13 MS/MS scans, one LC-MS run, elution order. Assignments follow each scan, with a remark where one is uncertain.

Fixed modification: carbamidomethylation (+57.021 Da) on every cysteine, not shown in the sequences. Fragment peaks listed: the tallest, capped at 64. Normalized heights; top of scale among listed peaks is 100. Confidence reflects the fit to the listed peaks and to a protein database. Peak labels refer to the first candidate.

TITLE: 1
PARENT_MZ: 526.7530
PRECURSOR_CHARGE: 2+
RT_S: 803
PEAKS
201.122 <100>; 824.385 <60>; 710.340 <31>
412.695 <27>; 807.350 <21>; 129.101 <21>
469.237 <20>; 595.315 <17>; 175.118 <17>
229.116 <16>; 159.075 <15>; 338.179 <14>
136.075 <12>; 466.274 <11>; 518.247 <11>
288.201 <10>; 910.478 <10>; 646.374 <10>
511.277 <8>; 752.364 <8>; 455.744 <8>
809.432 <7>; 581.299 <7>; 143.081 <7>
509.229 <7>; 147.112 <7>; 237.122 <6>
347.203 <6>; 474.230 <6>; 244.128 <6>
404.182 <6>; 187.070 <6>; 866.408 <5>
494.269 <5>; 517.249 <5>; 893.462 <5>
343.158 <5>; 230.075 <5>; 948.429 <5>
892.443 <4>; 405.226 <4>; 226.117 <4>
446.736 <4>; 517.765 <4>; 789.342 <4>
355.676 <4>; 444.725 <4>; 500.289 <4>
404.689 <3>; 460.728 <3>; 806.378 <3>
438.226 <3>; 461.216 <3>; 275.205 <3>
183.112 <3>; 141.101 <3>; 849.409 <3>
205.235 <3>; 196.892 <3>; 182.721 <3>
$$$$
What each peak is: 136.075 imm Y, 175.118 y1, 201.122 a2, 229.116 b2, 230.075 internal ND, 338.179 y2, 343.158 b3, 355.676 y5^2, 404.182 y6-17^2, 412.695 y6^2, 460.728 y7-17^2, 466.274 y3, 469.237 y7^2, 595.315 y4, 710.340 y5, 806.378 y6-18, 807.350 y6-17, 824.385 y6
Match: DLNDEKYR
Confidence: firm, 98%
Observed mass: 1051.491 Da
Probably co-isolated: DANGNSFATR, 2+, precursor 526.74. Ions: 187.070 b2, 347.203 y3, 494.269 y4, 581.299 y5, 752.364 y7, 866.408 y8

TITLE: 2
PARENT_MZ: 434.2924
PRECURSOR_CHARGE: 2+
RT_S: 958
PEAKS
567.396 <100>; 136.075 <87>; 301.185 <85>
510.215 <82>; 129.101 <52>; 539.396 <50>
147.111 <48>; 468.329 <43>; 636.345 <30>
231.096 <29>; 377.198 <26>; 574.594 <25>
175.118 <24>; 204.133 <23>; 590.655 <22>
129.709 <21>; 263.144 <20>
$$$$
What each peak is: 129.101 y1-18, 147.111 y1, 204.133 y2, 301.185 y3, 468.329 b4, 567.396 b5
Match: RVIVVPGK
Confidence: fair, 80%
Competing matches: another sequence or form [speculative, 20%]
Observed mass: 866.570 Da

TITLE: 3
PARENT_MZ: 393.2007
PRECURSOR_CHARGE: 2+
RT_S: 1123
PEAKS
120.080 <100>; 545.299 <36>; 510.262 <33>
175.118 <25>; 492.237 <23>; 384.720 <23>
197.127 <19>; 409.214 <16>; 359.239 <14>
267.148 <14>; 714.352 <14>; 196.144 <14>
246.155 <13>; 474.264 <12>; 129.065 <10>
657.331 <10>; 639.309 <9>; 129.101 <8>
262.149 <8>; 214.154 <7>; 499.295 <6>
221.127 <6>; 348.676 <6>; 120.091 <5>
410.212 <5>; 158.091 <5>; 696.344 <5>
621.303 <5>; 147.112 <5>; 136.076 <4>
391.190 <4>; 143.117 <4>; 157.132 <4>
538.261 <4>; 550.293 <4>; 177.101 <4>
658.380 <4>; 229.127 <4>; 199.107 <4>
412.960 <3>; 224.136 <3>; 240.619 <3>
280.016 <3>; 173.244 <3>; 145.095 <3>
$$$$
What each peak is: 120.080 imm F, 129.065 b2, 136.076 imm Y, 158.091 y1-17, 175.118 y1, 229.127 y2-17, 246.155 y2, 348.676 y6-18^2, 409.214 y3, 510.262 y4, 657.331 y5, 696.344 y6-18, 714.352 y6
Match: AGFTYAR
Confidence: good, 95%
Observed mass: 784.387 Da

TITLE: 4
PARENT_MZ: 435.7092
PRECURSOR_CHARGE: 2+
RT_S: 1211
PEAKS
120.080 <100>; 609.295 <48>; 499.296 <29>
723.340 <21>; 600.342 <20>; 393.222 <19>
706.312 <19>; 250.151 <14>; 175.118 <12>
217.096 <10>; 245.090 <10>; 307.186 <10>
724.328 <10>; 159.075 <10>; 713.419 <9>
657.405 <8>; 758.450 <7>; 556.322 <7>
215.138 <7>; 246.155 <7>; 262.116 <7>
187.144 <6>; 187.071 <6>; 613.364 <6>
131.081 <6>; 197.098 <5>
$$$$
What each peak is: 120.080 imm F, 175.118 y1, 245.090 b2-17, 246.155 y2, 262.116 b2, 393.222 y3, 609.295 y5, 706.312 y6-17, 723.340 y6
Match: FNSEFAR
Confidence: good, 90%
Observed mass: 869.404 Da

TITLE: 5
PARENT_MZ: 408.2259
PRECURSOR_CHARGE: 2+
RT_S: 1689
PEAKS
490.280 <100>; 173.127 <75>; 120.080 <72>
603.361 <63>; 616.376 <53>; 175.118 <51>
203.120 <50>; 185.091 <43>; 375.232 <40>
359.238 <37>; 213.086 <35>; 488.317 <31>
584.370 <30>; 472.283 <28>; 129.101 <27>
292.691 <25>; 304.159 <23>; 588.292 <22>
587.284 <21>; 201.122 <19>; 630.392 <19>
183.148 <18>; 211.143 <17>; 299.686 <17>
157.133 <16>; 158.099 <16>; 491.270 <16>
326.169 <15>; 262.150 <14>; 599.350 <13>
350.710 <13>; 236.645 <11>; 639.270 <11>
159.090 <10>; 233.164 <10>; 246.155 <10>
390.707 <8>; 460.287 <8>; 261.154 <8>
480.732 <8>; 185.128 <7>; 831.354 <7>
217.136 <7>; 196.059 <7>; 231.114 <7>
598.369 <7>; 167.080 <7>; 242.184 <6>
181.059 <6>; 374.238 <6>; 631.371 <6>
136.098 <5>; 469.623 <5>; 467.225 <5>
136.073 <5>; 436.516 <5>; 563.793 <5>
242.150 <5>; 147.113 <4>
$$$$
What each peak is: 175.118 y1, 185.091 a2, 213.086 b2, 246.155 y2, 326.169 b3, 350.710 y6^2, 359.238 y3, 490.280 y4, 603.361 y5
Match: DPLMLAR
Confidence: good, 90%
Observed mass: 814.437 Da

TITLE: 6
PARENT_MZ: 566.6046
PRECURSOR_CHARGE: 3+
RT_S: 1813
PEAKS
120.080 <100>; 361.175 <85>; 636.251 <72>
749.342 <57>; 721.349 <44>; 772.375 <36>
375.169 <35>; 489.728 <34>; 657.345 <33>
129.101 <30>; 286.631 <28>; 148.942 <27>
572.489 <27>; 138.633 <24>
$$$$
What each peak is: 129.101 y1-18, 361.175 y6^2, 375.169 b6^2, 636.251 b5, 721.349 y6, 749.342 b6, 772.375 y7-64
Match: M(ox)VHHDIIDAIENM(ox)K
Confidence: tentative, 60%
Competing matches: another sequence or form [tentative, 40%]
Observed mass: 1696.792 Da

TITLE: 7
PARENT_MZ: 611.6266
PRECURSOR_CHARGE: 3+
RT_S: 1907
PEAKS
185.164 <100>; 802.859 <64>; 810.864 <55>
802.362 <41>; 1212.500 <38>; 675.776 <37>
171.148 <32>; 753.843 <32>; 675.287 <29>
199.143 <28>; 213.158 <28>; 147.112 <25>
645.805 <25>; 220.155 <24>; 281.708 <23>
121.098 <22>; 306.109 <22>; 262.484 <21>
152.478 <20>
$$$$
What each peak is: no ion series assigned
Match: not identified
Observed mass: 1831.858 Da

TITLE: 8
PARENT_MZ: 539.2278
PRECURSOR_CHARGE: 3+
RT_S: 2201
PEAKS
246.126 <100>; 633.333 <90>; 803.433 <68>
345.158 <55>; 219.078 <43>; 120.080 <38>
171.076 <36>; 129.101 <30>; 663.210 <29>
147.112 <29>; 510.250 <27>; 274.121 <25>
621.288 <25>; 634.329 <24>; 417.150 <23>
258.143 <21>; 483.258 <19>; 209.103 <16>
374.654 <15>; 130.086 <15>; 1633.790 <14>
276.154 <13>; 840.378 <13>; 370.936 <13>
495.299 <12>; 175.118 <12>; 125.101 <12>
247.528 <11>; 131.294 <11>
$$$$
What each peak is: no ion series assigned
Match: no peptide assigned
Observed mass: 1614.662 Da

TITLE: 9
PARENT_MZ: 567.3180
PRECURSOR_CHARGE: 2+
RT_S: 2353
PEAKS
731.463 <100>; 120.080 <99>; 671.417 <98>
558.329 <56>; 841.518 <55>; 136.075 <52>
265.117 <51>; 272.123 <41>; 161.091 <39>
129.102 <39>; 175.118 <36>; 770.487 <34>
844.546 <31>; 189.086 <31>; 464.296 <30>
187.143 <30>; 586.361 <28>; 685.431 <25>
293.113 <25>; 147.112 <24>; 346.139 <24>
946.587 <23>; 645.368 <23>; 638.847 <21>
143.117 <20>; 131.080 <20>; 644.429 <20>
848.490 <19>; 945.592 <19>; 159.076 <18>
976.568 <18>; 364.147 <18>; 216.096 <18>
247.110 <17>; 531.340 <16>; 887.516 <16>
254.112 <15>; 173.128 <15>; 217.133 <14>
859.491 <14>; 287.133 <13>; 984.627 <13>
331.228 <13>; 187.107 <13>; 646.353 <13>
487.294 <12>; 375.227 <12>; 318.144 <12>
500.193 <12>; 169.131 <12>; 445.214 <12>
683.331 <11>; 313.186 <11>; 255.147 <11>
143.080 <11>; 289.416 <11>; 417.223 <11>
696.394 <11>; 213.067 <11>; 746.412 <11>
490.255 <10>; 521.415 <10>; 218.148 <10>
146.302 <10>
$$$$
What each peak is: 136.075 imm Y, 175.118 y1, 265.117 a2, 293.113 b2, 313.186 internal LAQ, 346.139 b3-18, 364.147 b3, 445.214 b4-18, 487.294 y4, 558.329 y5, 671.417 y6, 770.487 y7, 841.518 y8
Match: EYAVLAQLAR
Confidence: good, 90%
Observed mass: 1132.621 Da

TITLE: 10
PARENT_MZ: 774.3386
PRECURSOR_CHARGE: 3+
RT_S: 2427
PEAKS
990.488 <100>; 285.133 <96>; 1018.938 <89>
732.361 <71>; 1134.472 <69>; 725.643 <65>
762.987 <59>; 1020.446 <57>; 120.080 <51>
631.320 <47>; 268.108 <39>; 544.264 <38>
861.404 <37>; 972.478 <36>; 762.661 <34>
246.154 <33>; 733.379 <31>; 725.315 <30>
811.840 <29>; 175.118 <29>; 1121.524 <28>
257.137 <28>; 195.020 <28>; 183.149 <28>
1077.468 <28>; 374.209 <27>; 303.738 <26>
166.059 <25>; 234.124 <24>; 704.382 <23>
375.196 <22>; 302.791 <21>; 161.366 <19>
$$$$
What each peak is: 120.080 imm F, 175.118 y1, 246.154 y2, 257.137 a2, 285.133 b2, 375.196 y3, 725.315 y19^3, 725.643 y19^3 iso1, 811.840 y14^2, 1018.938 y18^2, 1134.472 y10
Match: FHGEDLFFGHGTDNAWDEAR
Confidence: good, 90%
Observed mass: 2319.994 Da

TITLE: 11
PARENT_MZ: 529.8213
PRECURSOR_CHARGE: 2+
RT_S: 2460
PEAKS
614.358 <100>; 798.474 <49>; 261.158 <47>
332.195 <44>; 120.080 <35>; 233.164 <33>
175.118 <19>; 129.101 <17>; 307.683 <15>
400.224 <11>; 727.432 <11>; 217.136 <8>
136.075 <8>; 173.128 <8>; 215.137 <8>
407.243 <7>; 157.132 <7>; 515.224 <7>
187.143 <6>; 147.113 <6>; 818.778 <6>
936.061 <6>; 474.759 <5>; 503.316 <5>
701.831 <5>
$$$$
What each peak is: 120.080 imm F, 175.118 y1, 233.164 a2, 261.158 b2, 307.683 y6^2, 332.195 b3, 614.358 y6, 727.432 y7, 798.474 y8
Match: LFALPAVTAR
Confidence: fair, 80%
Competing matches: another sequence or form [speculative, 20%]
Observed mass: 1057.628 Da

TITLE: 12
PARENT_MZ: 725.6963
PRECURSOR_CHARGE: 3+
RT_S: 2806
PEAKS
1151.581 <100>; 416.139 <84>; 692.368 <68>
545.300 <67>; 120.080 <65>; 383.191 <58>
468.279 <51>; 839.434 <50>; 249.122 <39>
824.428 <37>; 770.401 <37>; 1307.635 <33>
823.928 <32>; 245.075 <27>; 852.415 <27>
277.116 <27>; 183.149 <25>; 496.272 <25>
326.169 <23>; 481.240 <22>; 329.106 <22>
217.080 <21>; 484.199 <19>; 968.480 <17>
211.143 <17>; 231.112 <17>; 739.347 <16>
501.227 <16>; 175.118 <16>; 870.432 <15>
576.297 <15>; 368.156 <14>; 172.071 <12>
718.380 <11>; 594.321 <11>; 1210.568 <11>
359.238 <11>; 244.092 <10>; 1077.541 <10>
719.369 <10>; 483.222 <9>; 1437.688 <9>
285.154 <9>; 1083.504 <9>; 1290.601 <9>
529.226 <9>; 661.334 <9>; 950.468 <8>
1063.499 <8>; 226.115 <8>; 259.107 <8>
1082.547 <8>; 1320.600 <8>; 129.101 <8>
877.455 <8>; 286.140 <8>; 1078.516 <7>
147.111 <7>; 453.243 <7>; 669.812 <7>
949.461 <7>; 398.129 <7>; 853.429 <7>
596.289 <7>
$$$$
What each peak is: 120.080 imm F, 129.101 y1-18, 147.111 y1, 217.080 a2, 245.075 b2, 285.154 internal NGI, 286.140 internal LDG, 326.169 internal PLD, 383.191 internal PLDG, 398.129 b4-18, 416.139 b4, 496.272 internal PLDGI, 501.227 a5, 529.226 b5, 576.297 y9^2, 739.347 b7, 770.401 y6, 823.928 y14^2, 824.428 y14^2 iso1, 1151.581 y9
Match: DENGIPLDGIPFHPYYTVK
Confidence: good, 90%
Observed mass: 2174.067 Da

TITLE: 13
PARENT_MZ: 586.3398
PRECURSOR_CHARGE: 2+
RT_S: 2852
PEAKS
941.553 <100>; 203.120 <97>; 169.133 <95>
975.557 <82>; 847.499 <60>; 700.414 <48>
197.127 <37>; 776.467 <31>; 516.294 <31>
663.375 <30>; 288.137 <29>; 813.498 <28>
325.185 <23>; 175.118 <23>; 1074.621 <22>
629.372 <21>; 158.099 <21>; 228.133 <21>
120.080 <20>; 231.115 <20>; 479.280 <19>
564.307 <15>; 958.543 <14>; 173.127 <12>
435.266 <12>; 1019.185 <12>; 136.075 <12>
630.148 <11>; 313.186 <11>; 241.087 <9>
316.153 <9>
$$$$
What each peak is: 175.118 y1, 203.120 a2, 228.133 internal VGA, 231.115 b2, 288.137 b3, 313.186 internal GALA, 516.294 y4, 629.372 y5, 700.414 y6, 813.498 y7, 941.553 y9
Match: MVGALALPLMR
Confidence: firm, 98%
Observed mass: 1170.665 Da

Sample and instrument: For digestion, trypsin was used. Measured on Orbitrap Exploris 480 (HCD).